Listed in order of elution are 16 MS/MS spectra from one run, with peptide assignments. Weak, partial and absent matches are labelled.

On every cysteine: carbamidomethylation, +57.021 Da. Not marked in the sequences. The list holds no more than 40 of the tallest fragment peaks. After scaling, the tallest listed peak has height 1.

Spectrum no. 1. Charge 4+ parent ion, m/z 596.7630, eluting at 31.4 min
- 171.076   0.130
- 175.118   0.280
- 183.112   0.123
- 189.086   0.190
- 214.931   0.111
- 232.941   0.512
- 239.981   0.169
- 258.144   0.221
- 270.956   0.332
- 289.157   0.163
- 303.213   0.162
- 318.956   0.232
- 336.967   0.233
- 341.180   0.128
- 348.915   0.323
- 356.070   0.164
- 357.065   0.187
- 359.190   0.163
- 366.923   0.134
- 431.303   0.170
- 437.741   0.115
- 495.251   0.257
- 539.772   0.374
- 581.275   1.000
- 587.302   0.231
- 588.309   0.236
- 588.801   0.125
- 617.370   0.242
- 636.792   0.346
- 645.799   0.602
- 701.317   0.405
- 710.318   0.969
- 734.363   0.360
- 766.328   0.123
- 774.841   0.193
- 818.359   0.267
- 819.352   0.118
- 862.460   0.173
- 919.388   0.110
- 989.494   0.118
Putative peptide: TGVTSTSDSEEEGDDQEGEKKR (99%)
Molecular formula: C92H150N28O46; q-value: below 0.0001; Protein: PC4 and SFRS1-interacting protein (PSIP1, O75475); Residues: 267-288
Fragment annotation:
175.118 y1
303.213 y2
431.303 y3
617.370 y5
437.741 y7(2+)
989.494 y8
495.251 y8(2+)
581.275 y10(2+)
645.799 y11(2+)
710.318 y12(2+)
774.841 y13(2+)
818.359 y14(2+)
919.388 y16(2+)
258.144 b3
359.190 b4
636.792 y11-H2O(2+)
701.317 y12-H2O(2+)
766.328 y13-NH3(2+)
341.180 b4-H2O
171.076 TS-H2O internal
189.086 TS internal

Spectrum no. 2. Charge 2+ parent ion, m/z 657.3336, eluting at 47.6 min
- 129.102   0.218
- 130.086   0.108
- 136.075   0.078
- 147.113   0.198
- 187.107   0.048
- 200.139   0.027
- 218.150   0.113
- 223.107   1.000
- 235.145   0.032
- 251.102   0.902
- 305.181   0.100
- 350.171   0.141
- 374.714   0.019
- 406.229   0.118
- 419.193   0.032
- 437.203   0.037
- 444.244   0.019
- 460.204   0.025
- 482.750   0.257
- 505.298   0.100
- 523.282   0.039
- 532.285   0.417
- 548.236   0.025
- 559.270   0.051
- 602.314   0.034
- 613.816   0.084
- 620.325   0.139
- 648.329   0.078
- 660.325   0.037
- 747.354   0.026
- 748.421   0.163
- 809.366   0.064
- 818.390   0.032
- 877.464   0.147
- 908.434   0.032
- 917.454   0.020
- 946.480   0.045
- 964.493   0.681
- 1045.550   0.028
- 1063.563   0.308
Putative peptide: SYVSEKDVTSAK (99%)
Molecular formula: C56H92N14O22; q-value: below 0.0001; Protein: Leucine-rich PPR motif-containing protein, mitochondrial (LRPPRC, P42704); Residues: 1327-1338
Fragment annotation:
147.113 y1
218.150 y2
305.181 y3
406.229 y4
505.298 y5
620.325 y6
748.421 y7
374.714 y7(2+)
877.464 y8
964.493 y9
482.750 y9(2+)
1063.563 y10
532.285 y10(2+)
613.816 y11(2+)
251.102 b2
350.171 b3
437.203 b4
809.366 b7
908.434 b8
129.102 y1-H2O
130.086 y1-NH3
200.139 y2-H2O
602.314 y6-H2O
946.480 y9-H2O
1045.550 y10-H2O
523.282 y10-H2O(2+)
419.193 b4-H2O
548.236 b5-H2O
223.107 a2
648.329 p-H2O(2+)
187.107 VS internal
444.244 VSEK internal
460.204 SEKD internal
136.075 Y immonium

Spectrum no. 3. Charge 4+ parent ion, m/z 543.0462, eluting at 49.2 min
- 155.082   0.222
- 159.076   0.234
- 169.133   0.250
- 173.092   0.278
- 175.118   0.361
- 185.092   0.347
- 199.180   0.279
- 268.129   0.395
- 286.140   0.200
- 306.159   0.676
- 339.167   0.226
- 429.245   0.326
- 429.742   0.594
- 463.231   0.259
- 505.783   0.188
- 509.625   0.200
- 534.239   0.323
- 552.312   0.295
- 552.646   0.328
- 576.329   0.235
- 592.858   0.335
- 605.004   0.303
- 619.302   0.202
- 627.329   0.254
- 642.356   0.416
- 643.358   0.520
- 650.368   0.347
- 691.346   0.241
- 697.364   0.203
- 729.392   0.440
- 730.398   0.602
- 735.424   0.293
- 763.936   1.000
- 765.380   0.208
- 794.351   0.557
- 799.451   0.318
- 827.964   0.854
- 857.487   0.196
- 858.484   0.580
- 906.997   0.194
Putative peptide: (ac)-AATASAGAGGIDGKPRTSPKSVK (90%)
Molecular formula: C91H157N29O32; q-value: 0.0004; Protein: Mitochondrial 2-oxoglutarate/malate carrier protein (SLC25A11, Q02978); Residues: 2-24
Fragment annotation:
592.858 y11(2+)
650.368 y12(2+)
735.424 y14(2+)
763.936 y15(2+)
509.625 y15(3+)
799.451 y16(2+)
827.964 y17(2+)
552.312 y17(3+)
906.997 y19(2+)
605.004 y19(3+)
185.092 b2
286.140 b3
268.129 b3-H2O
339.167 b4-H2O
552.646 y17(3+) isotope

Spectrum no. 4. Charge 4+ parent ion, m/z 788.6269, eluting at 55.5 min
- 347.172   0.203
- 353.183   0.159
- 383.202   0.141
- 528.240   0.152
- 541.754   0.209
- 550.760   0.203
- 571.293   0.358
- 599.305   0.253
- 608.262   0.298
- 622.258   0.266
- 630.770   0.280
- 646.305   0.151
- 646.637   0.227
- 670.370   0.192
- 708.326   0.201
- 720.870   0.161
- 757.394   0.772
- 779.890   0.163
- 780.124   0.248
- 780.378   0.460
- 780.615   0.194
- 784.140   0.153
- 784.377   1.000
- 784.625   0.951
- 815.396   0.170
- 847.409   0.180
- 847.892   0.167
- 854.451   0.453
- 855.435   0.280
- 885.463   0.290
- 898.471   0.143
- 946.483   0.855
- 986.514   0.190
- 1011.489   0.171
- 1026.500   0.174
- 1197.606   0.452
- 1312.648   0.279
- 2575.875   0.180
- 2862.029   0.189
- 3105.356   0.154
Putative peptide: QAFHSHPGTHCPSPAVKDPNTQSVGNPQR (90%)
Molecular formula: C133H203N45O43S; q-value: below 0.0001; Protein: GTPase Era, mitochondrial (ERAL1, O75616); Residues: 268-296
Fragment annotation:
571.293 y5
670.370 y6
757.394 y7
885.463 y8
986.514 y9
1197.606 y11
599.305 y11(2+)
1312.648 y12
720.870 y13(2+)
854.451 y16(2+)
946.483 y18(2+)
1026.500 y19(2+)
815.396 y23(3+)
347.172 b3
708.326 b6
550.760 b10(2+)
630.770 b11(2+)
383.202 y3-NH3
541.754 b10-H2O(2+)
622.258 b11-NH3(2+)
847.892 b16-NH3(2+)
784.140 p-H2O(4+)
784.377 p-NH3(4+)
353.183 PSPA internal
784.625 p-NH3(4+) isotope

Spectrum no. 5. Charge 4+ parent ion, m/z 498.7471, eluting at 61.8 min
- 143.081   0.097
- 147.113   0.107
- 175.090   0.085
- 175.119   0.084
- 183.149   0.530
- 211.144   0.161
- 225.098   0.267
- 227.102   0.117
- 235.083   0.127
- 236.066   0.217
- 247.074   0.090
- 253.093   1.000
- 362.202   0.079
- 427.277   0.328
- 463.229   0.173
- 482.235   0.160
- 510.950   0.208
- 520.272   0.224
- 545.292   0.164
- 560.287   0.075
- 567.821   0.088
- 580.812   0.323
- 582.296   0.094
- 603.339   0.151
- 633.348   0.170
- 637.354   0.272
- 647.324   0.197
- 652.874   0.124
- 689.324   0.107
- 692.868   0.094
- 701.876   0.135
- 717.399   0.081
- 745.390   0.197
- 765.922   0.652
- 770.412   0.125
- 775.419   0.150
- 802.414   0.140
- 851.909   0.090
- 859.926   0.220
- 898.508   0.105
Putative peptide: AAMDNSEIAGEKKSAQWR (99%)
Molecular formula: C83H134N26O29S; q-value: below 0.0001; Protein: MICOS complex subunit MIC60 (IMMT, Q16891); Residues: 258-275
Fragment annotation:
175.119 y1
647.324 y5
775.419 y6
545.292 y9(2+)
580.812 y10(2+)
637.354 y11(2+)
701.876 y12(2+)
745.390 y13(2+)
802.414 y14(2+)
859.926 y15(2+)
143.081 b2
692.868 y12-H2O(2+)
Likely interfering peptide: DHPLPEVAHVKHLSASQK, 4+, precursor 499.02. Ions: y1 147.113, b2 253.093, y3 362.202, b4 463.229, y5 520.272, b6 689.324, y7 770.412, y8 898.508

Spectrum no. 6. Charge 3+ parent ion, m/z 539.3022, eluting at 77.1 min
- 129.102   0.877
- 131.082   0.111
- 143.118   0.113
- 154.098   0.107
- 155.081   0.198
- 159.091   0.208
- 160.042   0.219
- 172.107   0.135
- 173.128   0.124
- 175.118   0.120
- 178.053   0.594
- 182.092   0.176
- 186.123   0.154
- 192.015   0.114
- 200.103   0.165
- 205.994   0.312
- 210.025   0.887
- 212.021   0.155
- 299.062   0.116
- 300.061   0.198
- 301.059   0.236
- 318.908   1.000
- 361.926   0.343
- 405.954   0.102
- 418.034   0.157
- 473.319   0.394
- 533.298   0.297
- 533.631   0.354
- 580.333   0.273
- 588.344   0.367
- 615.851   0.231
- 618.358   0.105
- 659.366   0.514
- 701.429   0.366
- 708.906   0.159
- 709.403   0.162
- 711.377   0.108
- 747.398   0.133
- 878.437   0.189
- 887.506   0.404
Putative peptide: QAVSASGKWLDGIRK (99%)
Molecular formula: C71H118N22O21; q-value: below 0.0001; Protein: Cytochrome b-c1 complex subunit 7 (UQCRB, P14927); Residues: 5-19
Fragment annotation:
473.319 y4
588.344 y5
701.429 y6
887.506 y7
580.333 y10(2+)
615.851 y11(2+)
659.366 y12(2+)
708.906 y13(2+)
200.103 b2
129.102 y1-H2O
182.092 b2-H2O
711.377 b8-H2O
172.107 a2
533.298 p-H2O(3+)
533.631 p-NH3(3+)
159.091 W immonium
709.403 y13(2+) isotope

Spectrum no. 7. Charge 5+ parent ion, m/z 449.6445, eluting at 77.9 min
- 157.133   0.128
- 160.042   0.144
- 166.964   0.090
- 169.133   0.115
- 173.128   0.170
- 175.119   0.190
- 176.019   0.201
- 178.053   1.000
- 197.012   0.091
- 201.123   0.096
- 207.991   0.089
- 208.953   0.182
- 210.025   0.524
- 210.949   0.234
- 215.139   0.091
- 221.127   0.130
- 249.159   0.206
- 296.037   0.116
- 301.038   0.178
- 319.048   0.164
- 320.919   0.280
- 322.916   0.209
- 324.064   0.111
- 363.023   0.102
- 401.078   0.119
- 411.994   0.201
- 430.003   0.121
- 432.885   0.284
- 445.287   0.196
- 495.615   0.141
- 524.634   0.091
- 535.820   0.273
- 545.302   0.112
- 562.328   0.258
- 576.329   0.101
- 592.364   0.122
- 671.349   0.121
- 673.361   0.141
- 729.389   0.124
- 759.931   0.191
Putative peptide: LKAYEDQTKPVLEYYQKK (60%)
Fragment annotation:
729.389 y5

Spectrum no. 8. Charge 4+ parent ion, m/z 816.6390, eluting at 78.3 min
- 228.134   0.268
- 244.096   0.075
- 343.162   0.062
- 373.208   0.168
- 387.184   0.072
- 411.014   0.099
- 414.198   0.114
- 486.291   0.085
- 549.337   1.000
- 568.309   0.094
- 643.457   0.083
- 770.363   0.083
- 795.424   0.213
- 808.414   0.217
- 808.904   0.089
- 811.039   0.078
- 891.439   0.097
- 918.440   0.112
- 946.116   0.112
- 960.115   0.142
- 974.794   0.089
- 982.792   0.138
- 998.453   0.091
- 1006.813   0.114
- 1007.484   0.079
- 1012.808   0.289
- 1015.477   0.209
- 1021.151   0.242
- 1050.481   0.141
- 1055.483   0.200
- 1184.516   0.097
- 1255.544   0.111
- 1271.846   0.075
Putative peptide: VQDAVQQHQQKMCWLKAEGPGRGDEPSPS (90%)
Molecular formula: C137H215N43O46S2; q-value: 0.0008; Protein: ATPase family AAA domain-containing protein 3A (ATAD3A, Q9NVI7); Residues: 558-586
Fragment annotation:
387.184 y4
998.453 y10
1055.483 y11
1184.516 y12
1255.544 y13
1012.808 y27(3+)
228.134 b2
343.162 b3
414.198 b4
1021.151 b27(3+)

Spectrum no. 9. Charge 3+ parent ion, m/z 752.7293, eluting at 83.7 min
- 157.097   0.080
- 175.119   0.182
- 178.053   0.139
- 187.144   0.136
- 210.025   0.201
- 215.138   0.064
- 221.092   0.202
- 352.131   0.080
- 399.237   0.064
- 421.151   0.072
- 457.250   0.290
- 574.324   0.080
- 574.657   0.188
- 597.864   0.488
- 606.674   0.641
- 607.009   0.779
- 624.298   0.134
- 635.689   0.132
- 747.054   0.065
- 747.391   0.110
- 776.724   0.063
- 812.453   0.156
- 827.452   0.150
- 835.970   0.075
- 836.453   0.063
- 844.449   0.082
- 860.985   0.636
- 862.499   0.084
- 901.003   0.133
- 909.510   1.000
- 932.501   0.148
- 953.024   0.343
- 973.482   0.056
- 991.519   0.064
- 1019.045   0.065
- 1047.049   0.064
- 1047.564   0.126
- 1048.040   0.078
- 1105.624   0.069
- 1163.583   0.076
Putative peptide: YGMSPPGSVADKRKNPPWIR (90%)
Molecular formula: C101H158N30O27S; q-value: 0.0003; Protein: Large ribosomal subunit protein uL24m (MRPL24, Q96A35); Residues: 21-40
Fragment annotation:
175.119 y1
597.864 y9(2+)
812.453 y14(2+)
860.985 y15(2+)
909.510 y16(2+)
953.024 y17(2+)
635.689 y17(3+)
1047.049 y19(2+)
221.092 b2
352.131 b3
457.250 y3-NH3
901.003 y16-NH3(2+)
421.151 b4-H2O
747.054 p-NH3(3+)
747.391 p-NH3(3+) isotope

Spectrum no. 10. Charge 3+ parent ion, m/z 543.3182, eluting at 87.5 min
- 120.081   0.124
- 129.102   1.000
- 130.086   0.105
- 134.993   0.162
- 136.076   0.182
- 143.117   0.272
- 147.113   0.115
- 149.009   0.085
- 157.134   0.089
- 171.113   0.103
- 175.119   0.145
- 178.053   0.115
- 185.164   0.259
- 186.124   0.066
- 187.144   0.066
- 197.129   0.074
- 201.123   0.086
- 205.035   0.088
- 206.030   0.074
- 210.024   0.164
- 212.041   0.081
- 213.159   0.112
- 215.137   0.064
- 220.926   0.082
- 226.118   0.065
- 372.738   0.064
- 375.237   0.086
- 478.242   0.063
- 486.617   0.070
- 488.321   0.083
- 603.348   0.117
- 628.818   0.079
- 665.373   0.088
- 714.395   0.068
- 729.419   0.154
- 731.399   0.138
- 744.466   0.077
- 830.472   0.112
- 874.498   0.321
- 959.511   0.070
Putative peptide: AVKLEKEVQDLTVR (99%)
Molecular formula: C71H126N20O23; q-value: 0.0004; Protein: GrpE protein homolog 2, mitochondrial (GRPEL2, Q8TAA5); Residues: 66-79
Fragment annotation:
175.119 y1
375.237 y3
488.321 y4
603.348 y5
731.399 y6
830.472 y7
959.511 y8
665.373 y11(2+)
729.419 y12(2+)
486.617 y12(3+)
171.113 b2
143.117 a2

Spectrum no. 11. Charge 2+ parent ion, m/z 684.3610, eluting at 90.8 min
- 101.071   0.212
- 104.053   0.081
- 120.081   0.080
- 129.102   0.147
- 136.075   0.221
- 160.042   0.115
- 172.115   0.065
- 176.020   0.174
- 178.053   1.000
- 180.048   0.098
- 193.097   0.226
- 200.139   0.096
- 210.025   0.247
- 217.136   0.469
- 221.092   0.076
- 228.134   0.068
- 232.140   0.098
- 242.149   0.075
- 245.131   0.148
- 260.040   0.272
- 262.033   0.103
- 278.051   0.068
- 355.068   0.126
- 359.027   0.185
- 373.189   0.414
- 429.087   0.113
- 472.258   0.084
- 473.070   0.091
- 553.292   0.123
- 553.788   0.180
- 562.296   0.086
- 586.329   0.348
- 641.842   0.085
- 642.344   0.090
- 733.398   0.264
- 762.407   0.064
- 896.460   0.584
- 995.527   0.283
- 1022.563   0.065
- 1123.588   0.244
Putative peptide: MIQVYFPKEGR (99%)
Molecular formula: C63H98N16O16S; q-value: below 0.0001; Protein: Small ribosomal subunit protein mS22 (MRPS22, P82650); Residues: 192-202
Fragment annotation:
232.140 y2
586.329 y5
733.398 y6
896.460 y7
995.527 y8
1123.588 y9
562.296 y9(2+)
245.131 b2
373.189 b3
472.258 b4
553.292 y9-H2O(2+)
553.788 y9-NH3(2+)
217.136 a2
200.139 QV-CO internal
228.134 QV internal
242.149 IQ internal
101.071 Q immonium
104.053 M immonium
120.081 F immonium
136.075 Y immonium

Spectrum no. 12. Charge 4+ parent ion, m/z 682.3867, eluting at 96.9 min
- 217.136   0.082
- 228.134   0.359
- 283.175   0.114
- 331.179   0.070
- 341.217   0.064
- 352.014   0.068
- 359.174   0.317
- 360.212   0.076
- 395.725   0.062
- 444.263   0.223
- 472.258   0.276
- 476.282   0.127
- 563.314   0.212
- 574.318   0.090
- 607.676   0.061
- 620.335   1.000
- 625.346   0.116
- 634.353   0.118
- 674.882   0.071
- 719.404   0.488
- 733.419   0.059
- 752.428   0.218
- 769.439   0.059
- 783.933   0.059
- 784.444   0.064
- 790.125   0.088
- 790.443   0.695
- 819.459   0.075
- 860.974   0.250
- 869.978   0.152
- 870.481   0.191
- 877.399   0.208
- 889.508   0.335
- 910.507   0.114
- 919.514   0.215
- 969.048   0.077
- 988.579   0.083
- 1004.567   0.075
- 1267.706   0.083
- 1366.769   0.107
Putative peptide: GGIMLPEKSQGKVLQATVVAVGSGSKGK (90%)
Molecular formula: C118H208N34O37S; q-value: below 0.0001; Protein: 10 kDa heat shock protein, mitochondrial (HSPE1, P61604); Residues: 29-56
Fragment annotation:
476.282 y5
563.314 y6
620.335 y7
719.404 y8
790.443 y9
395.725 y9(2+)
889.508 y10
988.579 y11
752.428 y23(3+)
790.125 y24(3+)
228.134 b3
359.174 b4
472.258 b5
783.933 b15(2+)
819.459 b16(2+)
869.978 b17(2+)
919.514 b18(2+)
969.048 b19(2+)
1004.567 b20(2+)
860.974 b17-H2O(2+)
910.507 b18-H2O(2+)
331.179 a4
444.263 a5
341.217 VLQ internal
870.481 b17(2+) isotope

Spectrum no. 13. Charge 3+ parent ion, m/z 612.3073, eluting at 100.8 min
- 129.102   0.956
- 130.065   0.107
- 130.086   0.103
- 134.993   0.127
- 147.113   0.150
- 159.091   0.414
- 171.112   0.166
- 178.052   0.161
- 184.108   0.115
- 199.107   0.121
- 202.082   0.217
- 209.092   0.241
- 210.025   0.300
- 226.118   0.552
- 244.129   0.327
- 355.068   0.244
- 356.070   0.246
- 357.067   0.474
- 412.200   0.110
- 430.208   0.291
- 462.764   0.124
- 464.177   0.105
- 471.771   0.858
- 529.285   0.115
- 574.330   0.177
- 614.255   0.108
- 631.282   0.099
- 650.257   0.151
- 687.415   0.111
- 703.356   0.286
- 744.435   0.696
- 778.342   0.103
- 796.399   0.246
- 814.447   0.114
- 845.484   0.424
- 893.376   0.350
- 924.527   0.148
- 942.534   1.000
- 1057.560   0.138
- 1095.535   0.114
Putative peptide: DKWSNFDPTGLERAAK (99%)
Molecular formula: C81H123N23O26; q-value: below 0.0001
Fragment annotation:
147.113 y1
574.330 y5
687.415 y6
744.435 y7
845.484 y8
942.534 y9
471.771 y9(2+)
1057.560 y10
529.285 y10(2+)
703.356 y13(2+)
796.399 y14(2+)
244.129 b2
430.208 b3
631.282 b5
893.376 b7
129.102 y1-H2O
130.086 y1-NH3
924.527 y9-H2O
462.764 y9-H2O(2+)
226.118 b2-H2O
412.200 b3-H2O
614.255 b5-NH3
171.112 GL internal
199.107 PT internal
202.082 SN internal
464.177 SNFD internal
159.091 W immonium

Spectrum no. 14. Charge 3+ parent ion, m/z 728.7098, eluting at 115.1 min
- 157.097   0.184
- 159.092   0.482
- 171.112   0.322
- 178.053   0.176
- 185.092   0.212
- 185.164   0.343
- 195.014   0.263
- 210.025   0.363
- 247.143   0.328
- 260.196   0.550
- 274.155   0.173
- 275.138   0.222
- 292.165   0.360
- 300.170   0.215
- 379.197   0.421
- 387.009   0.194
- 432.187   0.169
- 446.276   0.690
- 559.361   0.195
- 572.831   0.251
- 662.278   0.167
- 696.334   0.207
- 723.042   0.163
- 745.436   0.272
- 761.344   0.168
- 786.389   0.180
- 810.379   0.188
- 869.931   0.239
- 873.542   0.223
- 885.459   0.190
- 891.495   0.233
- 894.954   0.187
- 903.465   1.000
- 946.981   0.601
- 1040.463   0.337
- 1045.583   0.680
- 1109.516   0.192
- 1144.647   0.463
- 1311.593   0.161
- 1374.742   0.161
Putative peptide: KYSPGYNTEVGDKWIWLK (99%)
Molecular formula: C104H150N24O28; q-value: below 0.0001; Protein: NADH dehydrogenase [ubiquinone] 1 alpha subcomplex subunit 10, mitochondrial (NDUFA10, O95299); Residues: 338-355
Fragment annotation:
260.196 y2
446.276 y3
559.361 y4
745.436 y5
873.542 y6
1045.583 y8
1144.647 y9
572.831 y9(2+)
1374.742 y11
903.465 y15(2+)
946.981 y16(2+)
292.165 b2
379.197 b3
696.334 b6
810.379 b7
1040.463 b9
1311.593 b12
869.931 b15(2+)
894.954 y15-NH3(2+)
274.155 b2-H2O
275.138 b2-NH3
723.042 p-NH3(3+)
157.097 VG internal
185.092 SP internal
300.170 WI internal
432.187 PGYN internal
662.278 PGYNTE internal
159.092 W immonium

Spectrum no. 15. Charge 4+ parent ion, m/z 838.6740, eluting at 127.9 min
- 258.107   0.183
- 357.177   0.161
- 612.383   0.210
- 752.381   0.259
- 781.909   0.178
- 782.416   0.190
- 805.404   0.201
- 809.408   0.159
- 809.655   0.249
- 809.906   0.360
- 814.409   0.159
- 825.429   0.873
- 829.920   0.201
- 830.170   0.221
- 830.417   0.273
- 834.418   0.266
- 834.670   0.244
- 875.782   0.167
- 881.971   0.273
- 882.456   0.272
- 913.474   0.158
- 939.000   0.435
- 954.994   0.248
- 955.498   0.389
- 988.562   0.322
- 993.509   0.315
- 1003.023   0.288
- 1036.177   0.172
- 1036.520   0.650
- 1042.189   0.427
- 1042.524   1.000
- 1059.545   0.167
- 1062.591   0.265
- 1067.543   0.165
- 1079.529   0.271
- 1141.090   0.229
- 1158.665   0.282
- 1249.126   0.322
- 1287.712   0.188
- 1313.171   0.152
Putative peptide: VQEQELKSEFEQNLSEKLSEQELQFRR (90%)
Molecular formula: C144H231N41O51; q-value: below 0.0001; Protein: MICOS complex subunit MIC60 (IMMT, Q16891); Residues: 500-526
Fragment annotation:
781.909 y12(2+)
825.429 y13(2+)
881.971 y14(2+)
939.000 y15(2+)
1003.023 y16(2+)
1067.543 y17(2+)
1141.090 y18(2+)
1249.126 y20(2+)
1313.171 y21(2+)
875.782 y21(3+)
913.474 y22(3+)
1042.189 y25(3+)
357.177 b3
834.418 p-NH3(4+)
782.416 y12(2+) isotope
834.670 p-NH3(4+) isotope
1042.524 y25(3+) isotope

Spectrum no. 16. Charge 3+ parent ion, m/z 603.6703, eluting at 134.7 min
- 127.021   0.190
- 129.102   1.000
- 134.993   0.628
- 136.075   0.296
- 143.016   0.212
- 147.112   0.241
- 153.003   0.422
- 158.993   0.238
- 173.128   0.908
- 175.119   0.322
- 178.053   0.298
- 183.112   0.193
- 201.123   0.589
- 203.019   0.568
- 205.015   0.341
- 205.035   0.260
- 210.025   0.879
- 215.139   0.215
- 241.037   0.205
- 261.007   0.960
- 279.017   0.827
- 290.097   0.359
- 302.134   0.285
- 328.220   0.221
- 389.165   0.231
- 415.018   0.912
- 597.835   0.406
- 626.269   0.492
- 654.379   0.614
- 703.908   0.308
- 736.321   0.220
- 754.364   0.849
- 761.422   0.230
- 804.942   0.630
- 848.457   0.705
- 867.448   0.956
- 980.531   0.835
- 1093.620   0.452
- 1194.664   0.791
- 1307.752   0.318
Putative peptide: LSSDVLTLLIKQYCR (99%)
Molecular formula: C80H137N21O24S; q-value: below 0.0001; Protein: Lon protease homolog, mitochondrial (LONP1, P36776); Residues: 691-705
Fragment annotation:
175.119 y1
626.269 y4
754.364 y5
867.448 y6
980.531 y7
1093.620 y8
1194.664 y9
597.835 y9(2+)
1307.752 y10
654.379 y10(2+)
703.908 y11(2+)
761.422 y12(2+)
804.942 y13(2+)
848.457 y14(2+)
201.123 b2
183.112 b2-H2O
173.128 a2
215.139 LT internal
290.097 SSD internal
302.134 SDV internal
328.220 LTL internal
389.165 SSDV internal
136.075 Y immonium

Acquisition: The study covers Homo sapiens and Mus musculus. The digest was prepared with trypsin. The instrument used was Q Exactive.